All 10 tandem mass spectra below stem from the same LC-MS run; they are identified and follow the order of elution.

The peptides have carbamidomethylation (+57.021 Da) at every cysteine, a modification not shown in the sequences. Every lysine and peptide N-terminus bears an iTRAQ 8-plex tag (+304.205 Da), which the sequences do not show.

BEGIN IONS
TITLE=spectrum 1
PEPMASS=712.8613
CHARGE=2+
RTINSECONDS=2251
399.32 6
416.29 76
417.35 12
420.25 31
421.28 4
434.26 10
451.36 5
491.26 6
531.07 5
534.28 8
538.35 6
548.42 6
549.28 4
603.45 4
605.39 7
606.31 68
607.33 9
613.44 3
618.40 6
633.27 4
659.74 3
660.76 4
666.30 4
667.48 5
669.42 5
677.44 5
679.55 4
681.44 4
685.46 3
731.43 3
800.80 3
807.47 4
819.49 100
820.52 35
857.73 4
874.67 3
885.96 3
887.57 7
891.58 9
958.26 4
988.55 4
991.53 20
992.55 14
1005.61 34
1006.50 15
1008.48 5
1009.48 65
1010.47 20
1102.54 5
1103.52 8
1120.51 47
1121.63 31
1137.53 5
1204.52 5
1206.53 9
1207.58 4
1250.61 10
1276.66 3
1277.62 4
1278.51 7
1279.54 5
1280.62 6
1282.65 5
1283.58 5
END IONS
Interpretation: DNCLSDAGIR (0.90)
Monoisotopic mass: 1423.7032 Da | Mass error: +3.4 ppm | Backbone bonds with an ion: 7 of 9 | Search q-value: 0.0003 | Source protein: Leucine-rich repeat-containing protein 42 (Lrrc42, Q4KM95)
Labelled peaks: 416.29 y4; 618.40 y6; 731.43 y7; 891.58 y8; 1005.61 y9; 420.25 b1; 534.28 b2; 807.47 b4; 1009.48 b6; 1137.53 b8; 1250.61 b9; 399.32 y4-NH3; 988.55 y9-NH3; 677.44 b3-NH3; 991.53 b6-H2O; 1120.51 b8-NH3; 666.30 a3; 417.35 y4 iso1; 421.28 b1 iso1; 992.55 b6-H2O iso1; 1006.50 y9 iso1; 1010.47 b6 iso1; 1121.63 b8-NH3 iso1

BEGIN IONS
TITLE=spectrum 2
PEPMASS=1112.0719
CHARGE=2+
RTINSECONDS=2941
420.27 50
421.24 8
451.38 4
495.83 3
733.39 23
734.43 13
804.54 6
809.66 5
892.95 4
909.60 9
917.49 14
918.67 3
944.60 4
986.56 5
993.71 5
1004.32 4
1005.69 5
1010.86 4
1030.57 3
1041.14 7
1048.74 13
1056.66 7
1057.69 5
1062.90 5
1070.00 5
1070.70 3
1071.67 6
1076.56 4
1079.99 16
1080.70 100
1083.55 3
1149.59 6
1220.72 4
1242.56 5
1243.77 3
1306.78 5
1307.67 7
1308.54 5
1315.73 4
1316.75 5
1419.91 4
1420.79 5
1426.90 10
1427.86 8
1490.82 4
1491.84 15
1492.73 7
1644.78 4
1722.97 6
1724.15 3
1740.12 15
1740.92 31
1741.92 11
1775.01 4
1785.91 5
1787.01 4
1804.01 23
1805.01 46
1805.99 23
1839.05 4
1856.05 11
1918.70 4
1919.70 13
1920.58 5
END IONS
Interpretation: DPTDALSYM[Oxidation]TTQQK (0.99)
Monoisotopic mass: 2222.1350 Da | Mass error: -2.6 ppm | Backbone bonds with an ion: 8 of 13 | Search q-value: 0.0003 | Source protein: Spermatid perinuclear RNA-binding protein (Strbp, Q9JKU6)
Labelled peaks: 451.38 y1; 909.60 y5; 1056.66 y6; 1306.78 y8; 1419.91 y9; 1490.82 y10; 1804.01 y13; 420.27 b1; 733.39 b4; 804.54 b5; 917.49 b6; 1644.78 b12; 1785.91 y13-H2O; 986.56 b7-H2O; 1149.59 b8-H2O; 421.24 b1 iso1; 734.43 b4 iso1; 918.67 b6 iso1; 1057.69 y6 iso1

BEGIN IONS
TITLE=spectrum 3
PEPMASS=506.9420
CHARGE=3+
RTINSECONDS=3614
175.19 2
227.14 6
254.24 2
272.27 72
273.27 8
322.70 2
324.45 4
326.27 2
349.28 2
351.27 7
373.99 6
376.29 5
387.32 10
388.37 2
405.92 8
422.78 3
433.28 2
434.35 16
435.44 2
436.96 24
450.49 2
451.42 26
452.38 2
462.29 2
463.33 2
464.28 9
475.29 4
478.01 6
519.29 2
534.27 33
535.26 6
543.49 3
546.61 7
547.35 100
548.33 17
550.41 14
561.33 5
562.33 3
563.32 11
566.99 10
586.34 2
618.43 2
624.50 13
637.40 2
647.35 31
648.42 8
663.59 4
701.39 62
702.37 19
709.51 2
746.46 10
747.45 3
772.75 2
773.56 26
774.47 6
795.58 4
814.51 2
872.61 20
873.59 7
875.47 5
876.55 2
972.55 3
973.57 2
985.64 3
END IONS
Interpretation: EIPEVLM[Oxidation]DPR (0.99)
Monoisotopic mass: 1517.8066 Da | Mass error: -1.6 ppm | Backbone bonds with an ion: 9 of 9 | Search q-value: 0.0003 | Source protein: Serine/threonine-protein kinase PLK1 (Plk1, Q62673)
Labelled peaks: 175.19 y1; 272.27 y2; 387.32 y3; 534.27 y4; 647.35 y5; 324.45 y5++; 746.46 y6; 373.99 y6++; 875.47 y7; 972.55 y8; 543.49 y9++; 434.35 b1; 547.35 b2; 773.56 b4; 872.61 b5; 436.96 b5++; 985.64 b6; 566.99 b7++; 624.50 b8++; 388.37 y3 iso1; 435.44 b1 iso1; 535.26 y4 iso1; 548.33 b2 iso1; 648.42 y5 iso1; 747.45 y6 iso1; 774.47 b4 iso1; 873.59 b5 iso1; 876.55 y7 iso1; 973.57 y8 iso1

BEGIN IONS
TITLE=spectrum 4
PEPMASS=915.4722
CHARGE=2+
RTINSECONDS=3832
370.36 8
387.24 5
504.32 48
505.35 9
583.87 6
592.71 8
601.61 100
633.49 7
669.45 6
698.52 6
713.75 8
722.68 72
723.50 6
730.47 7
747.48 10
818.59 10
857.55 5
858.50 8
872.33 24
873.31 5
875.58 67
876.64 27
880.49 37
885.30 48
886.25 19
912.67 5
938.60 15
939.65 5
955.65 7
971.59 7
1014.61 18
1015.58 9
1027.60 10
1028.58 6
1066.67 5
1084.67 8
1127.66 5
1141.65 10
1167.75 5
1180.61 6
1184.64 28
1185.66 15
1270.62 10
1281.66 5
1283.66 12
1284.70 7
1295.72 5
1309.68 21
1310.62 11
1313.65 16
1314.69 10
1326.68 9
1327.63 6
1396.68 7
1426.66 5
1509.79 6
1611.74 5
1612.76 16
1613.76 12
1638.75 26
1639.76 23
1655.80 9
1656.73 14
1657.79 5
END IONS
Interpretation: ELSNHNERIEER (0.90)
Monoisotopic mass: 1828.9334 Da | Mass error: -2.0 ppm | Backbone bonds with an ion: 4 of 11 | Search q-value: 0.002
Labelled peaks: 1283.66 y10; 1396.68 y11; 885.30 b5; 1655.80 b11; 730.47 b4-H2O; 1509.79 b10-NH3; 1638.75 b11-NH3; 857.55 a5; 971.59 a6; 886.25 b5 iso1; 1639.76 b11-NH3 iso1

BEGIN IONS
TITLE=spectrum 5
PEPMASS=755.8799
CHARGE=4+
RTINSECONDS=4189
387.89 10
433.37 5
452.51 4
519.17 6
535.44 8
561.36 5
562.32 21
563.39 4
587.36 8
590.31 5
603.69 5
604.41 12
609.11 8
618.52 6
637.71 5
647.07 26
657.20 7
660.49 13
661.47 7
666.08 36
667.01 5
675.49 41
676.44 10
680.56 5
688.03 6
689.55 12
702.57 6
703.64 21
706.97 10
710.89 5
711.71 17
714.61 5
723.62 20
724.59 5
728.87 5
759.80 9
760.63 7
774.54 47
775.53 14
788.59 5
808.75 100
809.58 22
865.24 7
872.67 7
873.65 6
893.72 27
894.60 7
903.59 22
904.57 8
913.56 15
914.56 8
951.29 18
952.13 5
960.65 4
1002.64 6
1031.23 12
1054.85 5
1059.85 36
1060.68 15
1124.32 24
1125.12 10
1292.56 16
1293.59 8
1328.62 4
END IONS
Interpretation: GAELVEGCDGILGDNFRPTQPLSDR (0.99)
Monoisotopic mass: 3019.4976 Da | Mass error: -2.4 ppm | Backbone bonds with an ion: 17 of 24 | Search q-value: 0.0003 | Source protein: Carbonic anhydrase-related protein (Ca8, Q5PPN4)
Labelled peaks: 587.36 y5; 913.56 y8; 535.44 y9++; 609.11 y10++; 666.08 y11++; 723.62 y12++; 808.75 y14++; 865.24 y15++; 893.72 y16++; 951.29 y17++; 1031.23 y18++; 1059.85 y19++; 706.97 y19+++; 1124.32 y20++; 433.37 b2; 562.32 b3; 675.49 b4; 774.54 b5; 387.89 b5++; 903.59 b6; 960.65 b7; 1292.56 b10; 647.07 b10++; 759.80 b12++; 788.59 b13++; 563.39 b3 iso1; 676.44 b4 iso1; 775.53 b5 iso1; 904.57 b6 iso1; 914.56 y8 iso1; 1293.59 b10 iso1

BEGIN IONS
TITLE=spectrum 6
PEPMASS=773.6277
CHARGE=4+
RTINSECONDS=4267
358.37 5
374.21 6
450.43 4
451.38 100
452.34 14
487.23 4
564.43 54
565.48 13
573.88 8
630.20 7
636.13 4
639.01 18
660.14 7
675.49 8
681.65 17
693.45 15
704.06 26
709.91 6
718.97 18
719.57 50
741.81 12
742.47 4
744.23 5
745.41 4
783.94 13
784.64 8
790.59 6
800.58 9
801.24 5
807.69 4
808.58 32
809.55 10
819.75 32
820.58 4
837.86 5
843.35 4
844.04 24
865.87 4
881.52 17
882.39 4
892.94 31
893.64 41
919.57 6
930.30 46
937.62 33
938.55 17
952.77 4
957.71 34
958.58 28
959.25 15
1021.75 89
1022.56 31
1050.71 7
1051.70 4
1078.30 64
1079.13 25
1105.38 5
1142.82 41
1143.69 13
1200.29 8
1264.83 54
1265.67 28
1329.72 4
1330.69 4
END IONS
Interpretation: FQQDDAHIFCAM[Oxidation]EQIEDEIK (0.99)
Monoisotopic mass: 3090.4888 Da | Mass error: -2.3 ppm | Backbone bonds with an ion: 12 of 19 | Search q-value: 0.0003
Labelled peaks: 451.38 y1; 564.43 y2; 693.45 y3; 808.58 y4; 937.62 y5; 1050.71 y6; 573.88 b7++; 704.06 b9++; 783.94 b10++; 819.75 b11++; 892.94 b12++; 957.71 b13++; 1021.75 b14++; 1078.30 b15++; 1142.82 b16++; 1200.29 b17++; 1264.83 b18++; 675.49 y3-H2O; 790.59 y4-H2O; 919.57 y5-H2O; 718.97 y15+++ or y9-H2O++; 565.48 y2 iso1; 809.55 y4 iso1; 1051.70 y6 iso1

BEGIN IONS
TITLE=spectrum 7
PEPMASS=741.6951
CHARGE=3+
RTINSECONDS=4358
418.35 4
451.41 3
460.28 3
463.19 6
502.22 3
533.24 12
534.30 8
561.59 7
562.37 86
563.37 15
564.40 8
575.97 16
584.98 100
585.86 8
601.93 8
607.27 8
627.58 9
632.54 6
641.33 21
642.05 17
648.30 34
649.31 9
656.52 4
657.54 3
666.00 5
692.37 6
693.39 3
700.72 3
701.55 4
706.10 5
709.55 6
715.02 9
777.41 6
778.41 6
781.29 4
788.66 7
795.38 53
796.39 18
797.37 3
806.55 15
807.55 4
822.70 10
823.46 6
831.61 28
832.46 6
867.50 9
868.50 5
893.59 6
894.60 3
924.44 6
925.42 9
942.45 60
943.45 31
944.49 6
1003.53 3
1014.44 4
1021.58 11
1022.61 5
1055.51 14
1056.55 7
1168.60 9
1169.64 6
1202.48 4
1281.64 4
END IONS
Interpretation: TGVPFSQM[Oxidation]IFFDDENR (0.99)
Monoisotopic mass: 2222.0621 Da | Mass error: +0.6 ppm | Backbone bonds with an ion: 10 of 15 | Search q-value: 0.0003 | Source protein: Magnesium-dependent phosphatase 1 (Mdp1, D4A4U3)
Labelled peaks: 418.35 y3; 533.24 y4; 648.30 y5; 795.38 y6; 942.45 y7; 1055.51 y8; 1202.48 y9; 601.93 y9++; 666.00 y10++; 709.55 y11++; 831.61 y13++; 562.37 b3; 806.55 b5; 893.59 b6; 1021.58 b7; 1168.60 b8; 584.98 b8++; 1281.64 b9; 715.02 b10++; 777.41 y6-H2O; 924.44 y7-H2O; 925.42 y7-NH3; 1003.53 b7-H2O; 575.97 b8-H2O++; 641.33 b9++ or b4-H2O; 563.37 b3 iso1; 649.31 y5 iso1; 796.39 y6 iso1; 807.55 b5 iso1; 943.45 y7 iso1; 1022.61 b7 iso1; 1056.55 y8 iso1; 1169.64 b8 iso1

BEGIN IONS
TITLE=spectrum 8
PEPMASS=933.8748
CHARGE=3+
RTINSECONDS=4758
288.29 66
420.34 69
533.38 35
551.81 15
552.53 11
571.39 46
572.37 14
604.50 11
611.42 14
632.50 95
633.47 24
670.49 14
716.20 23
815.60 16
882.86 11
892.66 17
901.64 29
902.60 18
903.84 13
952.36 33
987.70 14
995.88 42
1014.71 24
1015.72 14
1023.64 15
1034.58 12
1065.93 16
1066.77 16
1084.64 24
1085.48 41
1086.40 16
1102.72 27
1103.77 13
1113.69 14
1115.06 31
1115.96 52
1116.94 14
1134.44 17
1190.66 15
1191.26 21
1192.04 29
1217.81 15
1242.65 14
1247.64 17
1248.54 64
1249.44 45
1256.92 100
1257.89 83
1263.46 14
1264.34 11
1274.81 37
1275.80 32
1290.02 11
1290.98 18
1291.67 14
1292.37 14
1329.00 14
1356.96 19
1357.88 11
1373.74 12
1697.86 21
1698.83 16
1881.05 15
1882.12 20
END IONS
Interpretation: DIVPGDIVEIAVGDKVPADIR (0.99)
Monoisotopic mass: 2798.6003 Da | Mass error: +0.8 ppm | Backbone bonds with an ion: 14 of 20 | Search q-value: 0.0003 | Source protein: Sarcoplasmic/endoplasmic reticulum calcium ATPase 2 (Atp2a2, P11507)
Labelled peaks: 288.29 y2; 571.39 y5; 670.49 y6; 1102.72 y7; 1217.81 y8; 1274.81 y9; 1373.74 y10; 1084.64 y18++; 1134.44 y19++; 420.34 b1; 533.38 b2; 632.50 b3; 901.64 b6; 1014.71 b7; 1113.69 b8; 1242.65 b9; 1697.86 b14; 1065.93 b15++; 1115.06 b16++; 1256.92 b19++; 1882.12 y15-NH3; 604.50 a3; 572.37 y5 iso1; 633.47 b3 iso1; 902.60 b6 iso1; 1015.72 b7 iso1; 1103.77 y7 iso1; 1275.80 y9 iso1; 1698.83 b14 iso1

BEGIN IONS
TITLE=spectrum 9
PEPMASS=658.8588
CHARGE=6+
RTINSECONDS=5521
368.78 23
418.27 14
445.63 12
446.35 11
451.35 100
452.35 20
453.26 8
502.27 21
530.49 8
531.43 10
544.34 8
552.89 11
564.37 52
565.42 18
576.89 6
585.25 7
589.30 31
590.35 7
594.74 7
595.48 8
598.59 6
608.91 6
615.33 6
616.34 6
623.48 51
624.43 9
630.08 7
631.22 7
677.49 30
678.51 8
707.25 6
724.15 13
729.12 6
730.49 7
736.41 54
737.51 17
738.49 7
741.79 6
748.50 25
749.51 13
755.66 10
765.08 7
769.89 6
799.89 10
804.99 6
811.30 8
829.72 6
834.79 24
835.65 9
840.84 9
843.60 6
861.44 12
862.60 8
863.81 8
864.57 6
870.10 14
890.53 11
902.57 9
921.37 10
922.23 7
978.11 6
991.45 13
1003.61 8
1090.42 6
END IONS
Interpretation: LGGGM[Oxidation]PGLGQGPPTDAPAVDTAEQVYISSLALLK (0.90)
Monoisotopic mass: 3947.1175 Da | Mass error: -2.1 ppm | Backbone bonds with an ion: 13 of 33 | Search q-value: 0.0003 | Source protein: Proteasome (Prosome, macropain) 26S subunit, non-ATPase, 14 (Psmd14, A0A0G2JZJ1)
Labelled peaks: 451.35 y1; 564.37 y2; 677.49 y3; 748.50 y4; 861.44 y5; 870.10 y13++; 978.11 y15++; 418.27 b1; 589.30 b4; 736.41 b5; 890.53 b7; 1003.61 b8; 623.48 b11++; 730.49 y4-H2O; 843.60 y5-H2O; 452.35 y1 iso1; 565.42 y2 iso1; 590.35 b4 iso1; 678.51 y3 iso1; 737.51 b5 iso1; 749.51 y4 iso1; 862.60 y5 iso1

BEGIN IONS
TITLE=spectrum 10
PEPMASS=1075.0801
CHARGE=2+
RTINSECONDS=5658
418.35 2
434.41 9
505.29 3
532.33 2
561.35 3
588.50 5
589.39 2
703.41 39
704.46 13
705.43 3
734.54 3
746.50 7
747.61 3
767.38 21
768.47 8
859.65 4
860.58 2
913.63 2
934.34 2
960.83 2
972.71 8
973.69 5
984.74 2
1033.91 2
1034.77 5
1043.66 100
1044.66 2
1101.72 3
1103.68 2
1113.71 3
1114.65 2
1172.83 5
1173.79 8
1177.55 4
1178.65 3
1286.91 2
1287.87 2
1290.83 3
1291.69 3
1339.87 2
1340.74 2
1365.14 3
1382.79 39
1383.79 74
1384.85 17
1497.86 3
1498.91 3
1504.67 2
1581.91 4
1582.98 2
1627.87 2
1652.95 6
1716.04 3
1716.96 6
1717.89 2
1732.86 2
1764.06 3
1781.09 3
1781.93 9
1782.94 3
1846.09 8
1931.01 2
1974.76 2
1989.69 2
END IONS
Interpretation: EAM[Oxidation]DPIAELLSQLSGVR (0.99)
Monoisotopic mass: 2148.1403 Da | Mass error: +2.5 ppm | Backbone bonds with an ion: 10 of 16 | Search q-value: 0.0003
Labelled peaks: 418.35 y4; 746.50 y7; 859.65 y8; 972.71 y9; 1101.72 y10; 1172.83 y11; 1382.79 y13; 1497.86 y14; 1716.04 y16; 434.41 b1; 505.29 b2; 767.38 b4; 1177.55 b8; 1290.83 b9; 1627.87 y15-NH3; 747.61 y7 iso1; 768.47 b4 iso1; 860.58 y8 iso1; 973.69 y9 iso1; 1178.65 b8 iso1

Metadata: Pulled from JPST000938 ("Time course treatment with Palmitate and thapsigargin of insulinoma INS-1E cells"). The sample derives from Rattus rattus. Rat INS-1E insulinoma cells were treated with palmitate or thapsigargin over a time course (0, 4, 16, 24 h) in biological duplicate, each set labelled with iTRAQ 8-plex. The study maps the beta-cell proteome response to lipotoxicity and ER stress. The sample: material: INS-1E insulinoma cells; strain: INS-1E. Protease for the digest: trypsin. Which instrument and fragmentation? LTQ Orbitrap Velos and CID. The fragment scans are low resolution (about ±0.5 m/z).